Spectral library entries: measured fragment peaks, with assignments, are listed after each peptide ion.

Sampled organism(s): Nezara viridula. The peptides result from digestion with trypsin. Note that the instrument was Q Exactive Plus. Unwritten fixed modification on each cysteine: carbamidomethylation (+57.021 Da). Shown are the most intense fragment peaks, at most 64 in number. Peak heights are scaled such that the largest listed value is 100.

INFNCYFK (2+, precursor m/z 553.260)
84.081[5] [imm(K-NH3)]; 86.097[100] [imm(L/I)]; 87.056[2] [imm(N)]; 88.039[2]; 101.071[1]; 102.055[2]; 104.053[2]; 110.071[4]; 120.081[10] [imm(F)]; 129.102[7] [y1-H2O]
130.086[6] [y1-NH3]; 133.043[2] [imm(C(cam))]; 136.076[5] [imm(Y)]; 141.102[2]; 147.113[12] [y1]; 157.133[3]; 183.112[8]; 185.128[3]; 200.139[3] [a2]; 201.123[2]
211.107[6] [b2-NH3]; 227.103[3]; 228.134[13] [b2]; 234.124[2] [internal NF-CO]; 244.164[3]; 261.089[2]; 262.118[3] [internal NF]; 275.080[2] [internal NC]; 294.180[6] [y2]; 324.100[2] [internal CY]
324.229[1]; 338.134[2]; 356.145[2]; 373.281[2]; 395.156[2]; 422.148[3] [internal FNC]; 427.196[2]; 438.144[2] [internal NCY]; 457.244[4] [y3]; 494.203[2]
583.415[7]; 617.276[6] [y4]; 630.815[2]; 681.341[2]; 712.457[2]; 731.315[9] [y5]; 861.362[2] [y6-NH3]; 878.383[17] [y6]; 888.365[2]; 975.395[6] [y7-NH3]
992.426[15] [y7]; 1003.387[2]
Estimated probability: 99%

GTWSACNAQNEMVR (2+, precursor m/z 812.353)
126.055[3]; 129.102[4]; 130.065[9]; 130.086[3]; 131.081[4] [a2]; 131.282[3]; 159.078[5] [b2]; 159.091[100] [imm(W)]; 175.119[32] [y1]; 187.087[5]
199.071[11]; 212.102[10]; 217.081[9]; 234.144[16]; 266.151[4]; 267.145[10]; 274.119[9] [internal WS]; 274.187[12] [y2]; 294.145[5]; 297.120[3]
321.191[3]; 327.143[26] [b3-H2O]; 342.146[3]; 345.154[5] [b3]; 346.123[15]; 347.230[5]; 381.177[4]; 399.188[3]; 400.230[4]; 405.226[18] [y3]
432.185[10] [b4]; 440.195[3]; 442.208[4]; 467.204[11]; 485.213[10] [b5-H2O]; 507.258[11]; 510.216[5]; 534.269[12] [y4]; 547.298[10]; 638.296[5]
648.313[27] [y5]; 724.803[5] [y12-NH3++]; 733.315[12] [y12++]; 758.362[5] [y6-H2O]; 776.372[36] [y6]; 794.839[4]; 847.406[40] [y7]; 880.401[9]; 961.448[46] [y8]; 967.428[22]
986.391[5]; 1093.511[4]; 1094.493[4]; 1096.485[16]; 1104.458[5] [y9-NH3]; 1121.483[90] [y9]; 1175.484[4] [y10-NH3]; 1180.511[22]; 1181.532[23]; 1192.514[58] [y10]
1225.515[3]; 1261.553[4] [y11-H2O]; 1262.537[4] [y11-NH3]; 1279.551[65] [y11]
Estimated probability: 99%

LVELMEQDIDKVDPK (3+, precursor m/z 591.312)
129.065[3]; 129.102[19] [y1-H2O]; 130.086[5] [y1-NH3]; 136.075[4]; 147.112[13] [y1]; 169.060[7]; 169.097[3]; 171.148[3]; 185.164[68] [a2]; 186.087[11]
187.144[4]; 197.128[3]; 199.180[4]; 201.123[4] [internal VE-CO]; 213.159[26] [b2]; 215.138[12] [internal EL-CO]; 226.155[12] [y2-H2O]; 229.116[6] [internal VE]; 243.133[8] [internal EL]; 244.165[100] [y2]
261.091[5] [internal ME]; 270.107[2]; 287.135[3]; 298.138[1]; 342.201[15] [b3]; 343.199[5] [internal DKV]; 356.166[2]; 359.192[3] [y3]; 374.172[3] [internal ELM]; 455.285[2] [b4]
458.218[3]; 495.583[3]; 495.917[4]; 571.308[3]; 586.352[5] [y5]; 593.799[3] [y10++]; 658.823[2]; 659.322[8] [y11++]; 686.332[4]; 694.345[5]
701.380[2] [y6]; 715.862[4] [y12++]; 737.377[6]; 742.870[11]; 771.880[3]; 780.382[10] [y13++]; 793.395[4]; 797.368[4]; 874.440[3]; 925.438[2]
929.497[5] [y8]; 943.433[10]; 953.466[4]; 954.470[4]; 968.388[2]; 1040.518[2] [y9-NH3]; 1057.556[3] [y9]; 1074.474[13]; 1186.596[5] [y10]; 1187.564[11]
1189.557[3]; 1298.594[8]; 1316.604[25]; 1415.664[4]
Estimated probability: 99%

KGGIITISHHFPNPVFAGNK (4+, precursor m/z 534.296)
147.113[10] [y1]; 169.133[27] [internal PV-CO]; 173.128[2]; 175.119[6]; 187.090[7]; 187.144[8]; 191.118[3] [internal FA-CO]; 194.081[3]; 197.129[4] [internal PV]; 211.107[8]
212.103[8] [internal PN]; 217.136[16]; 219.113[6] [internal FA]; 226.118[3] [b3-NH3]; 228.134[33] [internal GGI]; 235.093[10]; 245.131[7]; 260.106[6]; 261.155[7] [y2]; 283.139[4]
285.134[3] [internal HF]; 318.176[14] [y3]; 366.706[9] [y7++]; 373.190[3]; 389.213[18] [y4]; 394.700[6]; 403.216[5]; 447.909[2]; 453.919[3]; 458.925[7]
459.259[8]; 462.582[3]; 464.228[9]; 468.256[24] [b13+++]; 500.608[8] [b14+++]; 508.806[7]; 522.801[21] [b10++]; 536.282[76] [y5]; 547.302[7]; 570.363[3] [b6]
582.343[3]; 582.841[9]; 596.334[31] [b11++]; 611.296[12]; 635.350[10] [y6]; 678.342[14]; 679.371[4]; 679.875[6]; 687.886[4]; 693.364[4] [b13-NH3++]
695.368[8]; 701.882[100] [b13++]; 702.260[3]; 726.321[23]; 728.319[3]; 732.403[11] [y7]; 789.377[4]; 793.566[3]; 806.402[35]; 823.416[14]
839.404[37]; 907.533[8] [b9]; 937.446[7]; 950.435[7]
Estimated probability: 99%

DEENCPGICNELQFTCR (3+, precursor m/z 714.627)
175.118[17] [y1]; 181.061[7]; 186.087[9]; 211.107[7]; 215.138[13]; 217.081[19] [a2]; 228.134[79]; 233.165[14]; 244.093[7]; 245.076[28] [b2]
246.126[22]; 268.166[19] [internal PGI]; 274.122[16]; 275.080[22]; 282.180[38]; 285.155[50]; 327.202[17]; 353.217[8]; 354.175[16]; 356.228[48]
374.119[14] [b3]; 384.223[42]; 404.122[19] [internal ENC]; 436.193[26] [y3]; 453.245[23]; 467.260[30]; 471.255[23]; 488.162[15] [b4]; 500.212[7]; 543.238[8]
549.304[15]; 552.291[18]; 564.779[7]; 566.328[52]; 567.310[27]; 583.264[73] [y4]; 584.342[36]; 601.830[9]; 648.191[32] [b5]; 671.276[30] [internal PGICNE]
694.297[16] [y5-NH3]; 711.322[80] [y5]; 712.313[27]; 739.330[9] [y12-NH3++]; 747.844[42] [y12++]; 802.274[7] [b7]; 824.404[53] [y6]; 884.421[16]; 885.431[22]; 941.969[17]
953.441[15] [y7]; 980.462[30]; 981.465[46]; 1044.459[29]; 1045.447[8]; 1067.493[23] [y8]; 1085.464[28]; 1103.574[100]; 1128.541[8]; 1143.525[7]
1156.495[7]; 1202.650[23]; 1214.554[8]; 1227.535[19]
Estimated probability: 99%